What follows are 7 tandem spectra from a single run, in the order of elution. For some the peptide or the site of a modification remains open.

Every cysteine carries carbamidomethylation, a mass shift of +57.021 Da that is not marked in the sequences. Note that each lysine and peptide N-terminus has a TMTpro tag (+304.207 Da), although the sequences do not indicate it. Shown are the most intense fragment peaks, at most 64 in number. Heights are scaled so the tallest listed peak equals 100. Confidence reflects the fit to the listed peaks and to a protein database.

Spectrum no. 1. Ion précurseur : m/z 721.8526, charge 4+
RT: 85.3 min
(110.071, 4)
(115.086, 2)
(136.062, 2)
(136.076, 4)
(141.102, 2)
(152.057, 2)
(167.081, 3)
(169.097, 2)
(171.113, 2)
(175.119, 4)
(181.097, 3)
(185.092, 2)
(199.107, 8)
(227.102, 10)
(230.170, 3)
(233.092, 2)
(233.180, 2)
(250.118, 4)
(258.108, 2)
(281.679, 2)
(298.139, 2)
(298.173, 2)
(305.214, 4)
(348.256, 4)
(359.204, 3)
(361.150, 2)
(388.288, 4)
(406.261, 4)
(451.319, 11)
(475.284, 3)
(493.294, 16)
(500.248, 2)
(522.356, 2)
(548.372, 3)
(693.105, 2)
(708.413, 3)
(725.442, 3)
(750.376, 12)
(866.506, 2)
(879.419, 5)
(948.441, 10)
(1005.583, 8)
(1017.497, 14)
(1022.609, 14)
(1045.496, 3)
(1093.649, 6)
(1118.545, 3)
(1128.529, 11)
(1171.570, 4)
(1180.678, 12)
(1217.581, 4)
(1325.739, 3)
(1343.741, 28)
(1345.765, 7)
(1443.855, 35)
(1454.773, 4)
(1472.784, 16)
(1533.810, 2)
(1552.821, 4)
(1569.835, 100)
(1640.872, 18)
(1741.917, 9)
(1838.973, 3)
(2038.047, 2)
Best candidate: TSPCQ(+0.98)S(+79.97)PTAPEYSAPSLPIRPSR
Match confidence: 0.90
Also possible: none
Molecular formula: C115[13C]7H196N31[15N]2O43PS | Explained intensity: 72% | Order not fixed by the main ion series: P3-C4, P15-L17, P18-R20, P21-S22
Assigned peaks:
(110.071, 4) ?
(115.086, 2) ?
(136.062, 2) ?
(136.076, 4) imm. Y
(141.102, 2) AP-CO internal
(152.057, 2) ?
(167.081, 3) SP-H2O internal
(169.097, 2) AP internal
(171.113, 2) PT-CO internal
(175.119, 4) y1
(181.097, 3) PT-H2O internal
(185.092, 2) SP internal
(199.107, 8) PT internal
(227.102, 10) PE internal
(230.170, 3) ?
(233.092, 2) ?
(233.180, 2) ?
(250.118, 4) ?
(258.108, 2) ?
(281.679, 2) ?
(298.139, 2) APE internal
(298.173, 2) PSL internal
(305.214, 4) tag ion
(348.256, 4) ?
(359.204, 3) y3
(361.150, 2) ?
(388.288, 4) ?
(406.261, 4) b1
(451.319, 11) ?
(475.284, 3) b2-H2O
(493.294, 16) b2
(500.248, 2) ?
(522.356, 2) ?
(548.372, 3) ?
(693.105, 2) ?
(708.413, 3) y6-NH3
(725.442, 3) y6
(750.376, 12) b4
(866.506, 2) ?
(879.419, 5) b5
(948.441, 10) b6-H3PO4
(1005.583, 8) y9-NH3
(1017.497, 14) ?
(1022.609, 14) y9
(1045.496, 3) b7-H3PO4
(1093.649, 6) y10
(1118.545, 3) ?
(1128.529, 11) ?
(1171.570, 4) ?
(1180.678, 12) y11
(1217.581, 4) b9-H3PO4
(1325.739, 3) y12-H2O
(1343.741, 28) y12
(1345.765, 7) ?
(1443.855, 35) ?
(1454.773, 4) y13-H2O
(1472.784, 16) y13
(1533.810, 2) ?
(1552.821, 4) y14-NH3
(1569.835, 100) y14
(1640.872, 18) y15
(1741.917, 9) y16
(1838.973, 3) y17
(2038.047, 2) ?

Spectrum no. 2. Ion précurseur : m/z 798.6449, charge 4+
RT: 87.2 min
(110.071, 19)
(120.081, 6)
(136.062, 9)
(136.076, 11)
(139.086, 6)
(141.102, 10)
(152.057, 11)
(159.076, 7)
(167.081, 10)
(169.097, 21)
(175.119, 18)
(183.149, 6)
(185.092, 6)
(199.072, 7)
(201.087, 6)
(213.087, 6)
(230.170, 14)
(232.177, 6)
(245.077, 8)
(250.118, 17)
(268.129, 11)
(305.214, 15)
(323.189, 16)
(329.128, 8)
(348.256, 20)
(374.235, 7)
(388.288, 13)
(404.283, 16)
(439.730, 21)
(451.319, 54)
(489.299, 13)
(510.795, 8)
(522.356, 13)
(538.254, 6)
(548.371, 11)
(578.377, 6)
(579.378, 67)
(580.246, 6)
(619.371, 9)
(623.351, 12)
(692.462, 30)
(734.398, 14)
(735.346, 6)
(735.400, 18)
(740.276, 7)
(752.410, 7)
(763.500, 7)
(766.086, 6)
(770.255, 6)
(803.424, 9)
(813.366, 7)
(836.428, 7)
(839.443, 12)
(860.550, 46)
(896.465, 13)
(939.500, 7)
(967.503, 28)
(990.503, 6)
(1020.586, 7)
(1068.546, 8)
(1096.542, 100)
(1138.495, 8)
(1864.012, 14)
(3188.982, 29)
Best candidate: VSSSSSGAEPSTLGGGGGS(+79.97)PGACPALGAK
Match confidence: 0.65
Also possible: VSSSSSGAEPS(+79.97)TLGGGGGSPGACPALGAK, probability 0.20; VSSSSSGAEPST(+79.97)LGGGGGSPGACPALGAK, probability 0.10
Localization is not certain.
Assigned peaks under the best match:
(110.071, 19) ?
(120.081, 6) ?
(136.062, 9) ?
(136.076, 11) ?
(139.086, 6) ?
(141.102, 10) PA-CO internal
(152.057, 11) ?
(159.076, 7) ?
(167.081, 10) PS-H2O internal
(169.097, 21) PA internal
(175.119, 18) ?
(183.149, 6) ?
(185.092, 6) PS internal
(199.072, 7) ?
(201.087, 6) AE internal
(213.087, 6) ?
(230.170, 14) ?
(232.177, 6) ?
(245.077, 8) ?
(250.118, 17) ?
(268.129, 11) ?
(305.214, 15) tag ion
(323.189, 16) ?
(329.128, 8) ACP internal
(348.256, 20) ?
(374.235, 7) ?
(388.288, 13) ?
(404.283, 16) b1
(439.730, 21) ?
(451.319, 54) y1
(489.299, 13) ?
(510.795, 8) y7++
(522.356, 13) y2
(538.254, 6) ?
(548.371, 11) ?
(578.377, 6) ?
(579.378, 67) y3
(580.246, 6) ?
(619.371, 9) ?
(623.351, 12) y10++
(692.462, 30) y4
(734.398, 14) b5-H2O
(735.346, 6) ?
(735.400, 18) ?
(740.276, 7) ?
(752.410, 7) b5
(763.500, 7) y5
(766.086, 6) ?
(770.255, 6) ?
(803.424, 9) ?
(813.366, 7) ?
(836.428, 7) ?
(839.443, 12) b6
(860.550, 46) y6
(896.465, 13) b7
(939.500, 7) a8
(967.503, 28) b8
(990.503, 6) ?
(1020.586, 7) y7
(1068.546, 8) a9
(1096.542, 100) b9
(1138.495, 8) ?
(1864.012, 14) ?
(3188.982, 29) ?

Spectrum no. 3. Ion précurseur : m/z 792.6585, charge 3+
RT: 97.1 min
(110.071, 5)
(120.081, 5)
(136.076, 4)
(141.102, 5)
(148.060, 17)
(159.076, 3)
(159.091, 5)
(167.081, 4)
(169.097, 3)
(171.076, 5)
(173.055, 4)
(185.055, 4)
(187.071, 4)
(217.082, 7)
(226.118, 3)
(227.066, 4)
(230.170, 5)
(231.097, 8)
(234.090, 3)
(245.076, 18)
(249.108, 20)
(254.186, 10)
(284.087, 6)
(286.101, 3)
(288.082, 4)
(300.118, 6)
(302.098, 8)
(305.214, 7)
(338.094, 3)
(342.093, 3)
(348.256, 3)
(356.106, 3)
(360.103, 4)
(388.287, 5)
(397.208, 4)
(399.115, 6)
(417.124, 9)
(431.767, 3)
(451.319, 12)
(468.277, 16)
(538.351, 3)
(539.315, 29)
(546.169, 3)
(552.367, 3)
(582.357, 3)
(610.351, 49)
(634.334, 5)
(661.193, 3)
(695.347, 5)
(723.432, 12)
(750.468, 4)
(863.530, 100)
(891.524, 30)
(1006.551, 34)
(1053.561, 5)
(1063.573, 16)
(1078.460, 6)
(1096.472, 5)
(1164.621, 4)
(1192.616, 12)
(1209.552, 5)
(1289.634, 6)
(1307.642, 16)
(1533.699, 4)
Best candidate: YAALS(-18.01)VDGEDEDEGDDCTE
Match confidence: 0.85
Also possible: none
Molecular formula: C90[13C]7H143N21[15N]2O44S | Explained intensity: 77% | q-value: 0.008 | Order not fixed by the main ion series: S5-V6, E11-C17
Assigned peaks:
(110.071, 5) ?
(120.081, 5) ?
(136.076, 4) imm. Y
(141.102, 5) S(-18.01)V-CO internal
(148.060, 17) y1
(159.076, 3) GE-CO internal
(159.091, 5) ?
(167.081, 4) ?
(169.097, 3) S(-18.01)V internal
(171.076, 5) ?
(173.055, 4) DG internal
(185.055, 4) ?
(187.071, 4) GE internal
(217.082, 7) ED-CO internal
(226.118, 3) ?
(227.066, 4) ED-H2O internal
(230.170, 5) ?
(231.097, 8) y2-H2O
(234.090, 3) ?
(245.076, 18) ED internal
(249.108, 20) y2
(254.186, 10) ?
(284.087, 6) DGE-H2O internal
(286.101, 3) ?
(288.082, 4) GDD internal
(300.118, 6) ?
(302.098, 8) DGE internal
(305.214, 7) tag ion
(338.094, 3) ?
(342.093, 3) DED-H2O internal
(348.256, 3) ?
(356.106, 3) ?
(360.103, 4) DED internal
(388.287, 5) ?
(397.208, 4) LS(-18.01)VD internal
(399.115, 6) ?
(417.124, 9) DGED internal
(431.767, 3) ?
(451.319, 12) ?
(468.277, 16) b1
(538.351, 3) ?
(539.315, 29) b2
(546.169, 3) ?
(552.367, 3) ?
(582.357, 3) a3
(610.351, 49) b3
(634.334, 5) ?
(661.193, 3) ?
(695.347, 5) ?
(723.432, 12) b4
(750.468, 4) ?
(863.530, 100) a6
(891.524, 30) b6
(1006.551, 34) b7
(1053.561, 5) ?
(1063.573, 16) b8
(1078.460, 6) ?
(1096.472, 5) ?
(1164.621, 4) a9
(1192.616, 12) b9
(1209.552, 5) ?
(1289.634, 6) b10-H2O
(1307.642, 16) b10
(1533.699, 4) b12-H2O

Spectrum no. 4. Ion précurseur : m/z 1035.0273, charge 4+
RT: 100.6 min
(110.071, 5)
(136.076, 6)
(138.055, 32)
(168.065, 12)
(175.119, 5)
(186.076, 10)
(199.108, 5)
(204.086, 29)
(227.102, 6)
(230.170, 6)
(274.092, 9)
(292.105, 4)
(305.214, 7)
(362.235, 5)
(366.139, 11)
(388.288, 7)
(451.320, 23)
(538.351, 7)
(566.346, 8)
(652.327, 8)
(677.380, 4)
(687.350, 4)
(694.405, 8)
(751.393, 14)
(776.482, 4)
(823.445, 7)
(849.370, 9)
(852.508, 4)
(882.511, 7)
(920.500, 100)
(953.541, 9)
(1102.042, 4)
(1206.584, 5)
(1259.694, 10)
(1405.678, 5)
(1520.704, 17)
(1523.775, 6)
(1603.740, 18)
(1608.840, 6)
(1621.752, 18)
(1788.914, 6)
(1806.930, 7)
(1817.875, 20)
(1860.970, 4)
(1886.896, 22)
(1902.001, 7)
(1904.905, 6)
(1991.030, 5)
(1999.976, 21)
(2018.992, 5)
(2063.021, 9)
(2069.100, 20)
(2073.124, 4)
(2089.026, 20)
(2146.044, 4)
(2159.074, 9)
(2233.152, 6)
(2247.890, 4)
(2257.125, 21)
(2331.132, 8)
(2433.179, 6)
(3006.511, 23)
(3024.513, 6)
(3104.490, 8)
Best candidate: GPPT(+79.97)RSPQ(+0.98)AQDTPVSIAGGQTGCTIQLLPEQDK
Match confidence: 0.75
Also possible: GPPT(+79.97)RSPQAQ(+0.98)DTPVSIAGGQTGCTIQLLPEQDK, probability 0.15
Assigned peaks under the best match:
(110.071, 5) ?
(136.076, 6) ?
(138.055, 32) ?
(168.065, 12) ?
(175.119, 5) ?
(186.076, 10) ?
(199.108, 5) TP internal
(204.086, 29) ?
(227.102, 6) PQ(+0.98) internal
(230.170, 6) ?
(274.092, 9) ?
(292.105, 4) ?
(305.214, 7) tag ion
(362.235, 5) b1
(366.139, 11) ?
(388.288, 7) ?
(451.320, 23) y1
(538.351, 7) ?
(566.346, 8) y2
(652.327, 8) ?
(677.380, 4) y3-NH3
(687.350, 4) ?
(694.405, 8) y3
(751.393, 14) ?
(776.482, 4) ?
(823.445, 7) y4
(849.370, 9) ?
(852.508, 4) ?
(882.511, 7) b6-H3PO4
(920.500, 100) y5
(953.541, 9) ?
(1102.042, 4) b19++
(1206.584, 5) b8
(1259.694, 10) ?
(1405.678, 5) b10
(1520.704, 17) b11
(1523.775, 6) b12-H3PO4
(1603.740, 18) b12-H2O
(1608.840, 6) b29-H3PO4++
(1621.752, 18) b12
(1788.914, 6) ?
(1806.930, 7) ?
(1817.875, 20) b14
(1860.970, 4) ?
(1886.896, 22) b15-H2O
(1902.001, 7) ?
(1904.905, 6) b15
(1991.030, 5) ?
(1999.976, 21) b16-H2O
(2018.992, 5) ?
(2063.021, 9) ?
(2069.100, 20) ?
(2073.124, 4) ?
(2089.026, 20) b17
(2146.044, 4) b18
(2159.074, 9) ?
(2233.152, 6) ?
(2247.890, 4) ?
(2257.125, 21) ?
(2331.132, 8) b20
(2433.179, 6) ?
(3006.511, 23) b27-H3PO4
(3024.513, 6) ?
(3104.490, 8) b27

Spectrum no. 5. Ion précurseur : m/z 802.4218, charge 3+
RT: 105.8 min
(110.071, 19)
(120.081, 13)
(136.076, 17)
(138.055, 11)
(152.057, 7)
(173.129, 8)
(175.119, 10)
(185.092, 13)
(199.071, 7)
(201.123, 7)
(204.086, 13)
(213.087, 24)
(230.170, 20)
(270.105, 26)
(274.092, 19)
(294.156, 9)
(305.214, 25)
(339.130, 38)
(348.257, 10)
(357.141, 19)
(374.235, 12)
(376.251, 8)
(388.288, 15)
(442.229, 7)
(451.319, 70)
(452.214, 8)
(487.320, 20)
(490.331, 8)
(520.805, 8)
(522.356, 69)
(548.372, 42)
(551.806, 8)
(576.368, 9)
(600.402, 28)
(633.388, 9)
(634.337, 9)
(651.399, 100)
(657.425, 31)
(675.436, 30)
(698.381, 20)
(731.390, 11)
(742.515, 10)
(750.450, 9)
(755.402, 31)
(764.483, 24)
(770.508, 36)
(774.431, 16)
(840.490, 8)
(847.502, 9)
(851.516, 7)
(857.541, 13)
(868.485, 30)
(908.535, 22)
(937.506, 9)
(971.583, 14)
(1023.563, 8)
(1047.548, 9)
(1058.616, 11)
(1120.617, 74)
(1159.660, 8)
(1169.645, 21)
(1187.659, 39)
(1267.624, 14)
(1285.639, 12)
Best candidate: S(+79.97)LLGLSNSEPNGSIEAK at M+1
Match confidence: 0.99
Also possible: none
Molecular formula: C88[13C]14H173N22[15N]4O37P | Explained intensity: 53% | Order not fixed by the main ion series: S1-L3, S6-E9, P10-N11
Assigned peaks:
(110.071, 19) ?
(120.081, 13) ?
(136.076, 17) ?
(138.055, 11) ?
(152.057, 7) ?
(173.129, 8) LS-CO internal
(175.119, 10) ?
(185.092, 13) ?
(199.071, 7) ?
(201.123, 7) LS internal
(204.086, 13) ?
(213.087, 24) ?
(230.170, 20) ?
(270.105, 26) ?
(274.092, 19) ?
(294.156, 9) ?
(305.214, 25) tag ion
(339.130, 38) ?
(348.257, 10) ?
(357.141, 19) ?
(374.235, 12) y4-NH3++
(376.251, 8) ?
(388.288, 15) ?
(442.229, 7) ?
(451.319, 70) y1
(452.214, 8) ?
(487.320, 20) b2-H3PO4
(490.331, 8) ?
(520.805, 8) ?
(522.356, 69) y2
(548.372, 42) ?
(551.806, 8) y8-NH3++
(576.368, 9) ?
(600.402, 28) b3-H3PO4
(633.388, 9) y3-H2O
(634.337, 9) ?
(651.399, 100) y3
(657.425, 31) b4-H3PO4
(675.436, 30) ?
(698.381, 20) b3
(731.390, 11) ?
(742.515, 10) ?
(750.450, 9) ?
(755.402, 31) b4
(764.483, 24) y4
(770.508, 36) b5-H3PO4
(774.431, 16) ?
(840.490, 8) a5
(847.502, 9) ?
(851.516, 7) y5
(857.541, 13) b6-H3PO4
(868.485, 30) b5
(908.535, 22) y6
(937.506, 9) b6-H2O
(971.583, 14) b7-H3PO4
(1023.563, 8) ?
(1047.548, 9) ?
(1058.616, 11) b8-H3PO4
(1120.617, 74) ?
(1159.660, 8) ?
(1169.645, 21) ?
(1187.659, 39) b9-H3PO4
(1267.624, 14) b9-H2O
(1285.639, 12) b9

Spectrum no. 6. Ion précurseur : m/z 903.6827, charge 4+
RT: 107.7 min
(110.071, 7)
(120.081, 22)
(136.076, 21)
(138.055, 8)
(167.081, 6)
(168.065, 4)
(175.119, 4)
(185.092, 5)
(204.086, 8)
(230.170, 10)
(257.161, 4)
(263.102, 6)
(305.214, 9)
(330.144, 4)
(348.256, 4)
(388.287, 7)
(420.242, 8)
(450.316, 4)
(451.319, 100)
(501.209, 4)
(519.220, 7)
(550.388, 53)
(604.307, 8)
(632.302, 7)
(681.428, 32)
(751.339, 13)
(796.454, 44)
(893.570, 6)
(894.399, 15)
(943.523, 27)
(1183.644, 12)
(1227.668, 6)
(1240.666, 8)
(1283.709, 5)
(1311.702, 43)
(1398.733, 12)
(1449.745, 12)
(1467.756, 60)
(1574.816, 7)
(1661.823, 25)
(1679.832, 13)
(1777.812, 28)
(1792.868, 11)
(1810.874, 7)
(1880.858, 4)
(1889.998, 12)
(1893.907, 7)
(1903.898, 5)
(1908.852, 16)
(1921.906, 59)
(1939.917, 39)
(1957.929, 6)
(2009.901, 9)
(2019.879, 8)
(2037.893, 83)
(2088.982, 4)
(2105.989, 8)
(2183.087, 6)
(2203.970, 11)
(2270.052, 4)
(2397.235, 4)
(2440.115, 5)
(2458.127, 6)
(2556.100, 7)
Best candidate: HRASTTDSSGASSPDM(+15.99)EPSYGGGLFDMVK
Match confidence: 0.65
Also possible: HRASTTDSSGASSP(+15.99)DMEPSYGGGLFDMVK, probability 0.20
Localization is not certain.
Assigned peaks under the best match:
(110.071, 7) imm. H
(120.081, 22) imm. F
(136.076, 21) imm. Y
(138.055, 8) ?
(167.081, 6) SP-H2O internal
(168.065, 4) ?
(175.119, 4) ?
(185.092, 5) SP internal
(204.086, 8) ?
(230.170, 10) ?
(257.161, 4) ?
(263.102, 6) FD internal
(305.214, 9) tag ion
(330.144, 4) ?
(348.256, 4) ?
(388.287, 7) ?
(420.242, 8) b5-H2O++
(450.316, 4) ?
(451.319, 100) y1
(501.209, 4) ?
(519.220, 7) PSYGGG internal
(550.388, 53) y2
(604.307, 8) ?
(632.302, 7) ?
(681.428, 32) y3
(751.339, 13) ?
(796.454, 44) y4
(893.570, 6) ?
(894.399, 15) ?
(943.523, 27) y5
(1183.644, 12) ?
(1227.668, 6) y9
(1240.666, 8) ?
(1283.709, 5) ?
(1311.702, 43) ?
(1398.733, 12) ?
(1449.745, 12) ?
(1467.756, 60) ?
(1574.816, 7) y12
(1661.823, 25) ?
(1679.832, 13) ?
(1777.812, 28) ?
(1792.868, 11) ?
(1810.874, 7) ?
(1880.858, 4) a16
(1889.998, 12) ?
(1893.907, 7) ?
(1903.898, 5) ?
(1908.852, 16) b16
(1921.906, 59) ?
(1939.917, 39) ?
(1957.929, 6) ?
(2009.901, 9) a17
(2019.879, 8) b17-H2O
(2037.893, 83) b17
(2088.982, 4) ?
(2105.989, 8) ?
(2183.087, 6) ?
(2203.970, 11) b19-H2O
(2270.052, 4) ?
(2397.235, 4) ?
(2440.115, 5) ?
(2458.127, 6) ?
(2556.100, 7) b23

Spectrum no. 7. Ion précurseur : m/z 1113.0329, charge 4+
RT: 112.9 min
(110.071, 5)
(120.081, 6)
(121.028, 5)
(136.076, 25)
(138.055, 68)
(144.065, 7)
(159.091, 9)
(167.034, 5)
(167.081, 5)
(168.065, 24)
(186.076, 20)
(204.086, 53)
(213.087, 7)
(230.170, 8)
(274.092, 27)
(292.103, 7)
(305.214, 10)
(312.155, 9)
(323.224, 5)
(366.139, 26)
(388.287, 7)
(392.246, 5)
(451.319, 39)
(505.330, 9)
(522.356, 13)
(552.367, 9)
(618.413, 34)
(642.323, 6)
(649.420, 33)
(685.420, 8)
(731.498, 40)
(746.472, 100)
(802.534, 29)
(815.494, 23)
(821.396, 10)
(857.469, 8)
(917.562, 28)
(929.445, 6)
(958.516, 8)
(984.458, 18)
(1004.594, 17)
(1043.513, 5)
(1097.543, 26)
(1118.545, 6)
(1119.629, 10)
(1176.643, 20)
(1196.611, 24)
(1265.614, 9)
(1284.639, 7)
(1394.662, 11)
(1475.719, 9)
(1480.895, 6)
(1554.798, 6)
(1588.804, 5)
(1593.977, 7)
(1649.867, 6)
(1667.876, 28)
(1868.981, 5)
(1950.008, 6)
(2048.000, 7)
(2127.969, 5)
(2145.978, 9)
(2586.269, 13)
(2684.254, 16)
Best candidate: SLLLADSN(+0.98)GY(+79.97)TNLPDVVQPSHSPTENSQGQS(+79.97)PPTK at M+1
Match confidence: 0.85
Also possible: none
Molecular formula: C173[13C]14H299N45[15N]4O71P2 | Explained intensity: 46% | Order not fixed by the main ion series: Y10-S31
Assigned peaks:
(110.071, 5) imm. H
(120.081, 6) ?
(121.028, 5) ?
(136.076, 25) imm. Y
(138.055, 68) ?
(144.065, 7) ?
(159.091, 9) ?
(167.034, 5) ?
(167.081, 5) ?
(168.065, 24) ?
(186.076, 20) ?
(204.086, 53) ?
(213.087, 7) PD internal
(230.170, 8) ?
(274.092, 27) ?
(292.103, 7) ?
(305.214, 10) tag ion
(312.155, 9) PDV internal
(323.224, 5) ?
(366.139, 26) ?
(388.287, 7) ?
(392.246, 5) b1
(451.319, 39) y1
(505.330, 9) b2
(522.356, 13) ?
(552.367, 9) y2
(618.413, 34) b3
(642.323, 6) ?
(649.420, 33) y3
(685.420, 8) ?
(731.498, 40) b4
(746.472, 100) y4
(802.534, 29) b5
(815.494, 23) y5-H3PO4
(821.396, 10) ?
(857.469, 8) ?
(917.562, 28) b6
(929.445, 6) ?
(958.516, 8) ?
(984.458, 18) ?
(1004.594, 17) b7
(1043.513, 5) ?
(1097.543, 26) ?
(1118.545, 6) ?
(1119.629, 10) b8
(1176.643, 20) b9
(1196.611, 24) ?
(1265.614, 9) ?
(1284.639, 7) ?
(1394.662, 11) ?
(1475.719, 9) ?
(1480.895, 6) ?
(1554.798, 6) ?
(1588.804, 5) ?
(1593.977, 7) ?
(1649.867, 6) ?
(1667.876, 28) ?
(1868.981, 5) ?
(1950.008, 6) ?
(2048.000, 7) ?
(2127.969, 5) ?
(2145.978, 9) y17-NH3
(2586.269, 13) ?
(2684.254, 16) y22-NH3

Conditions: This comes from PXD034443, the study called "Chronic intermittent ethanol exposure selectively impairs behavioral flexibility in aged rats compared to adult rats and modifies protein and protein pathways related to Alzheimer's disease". This sample is of Rattus norvegicus origin. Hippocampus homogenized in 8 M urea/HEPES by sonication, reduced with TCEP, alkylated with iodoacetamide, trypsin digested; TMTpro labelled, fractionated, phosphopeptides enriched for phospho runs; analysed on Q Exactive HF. The sample: material: hippocampus; time: aged (70 weeks old at start); extract: phosphopeptide enrichment; tmt mix: ethanol gavage and water gavage rats; fraction: 11. The protein sample was treated with trypsin for digestion. Instrument | Q Exactive HF.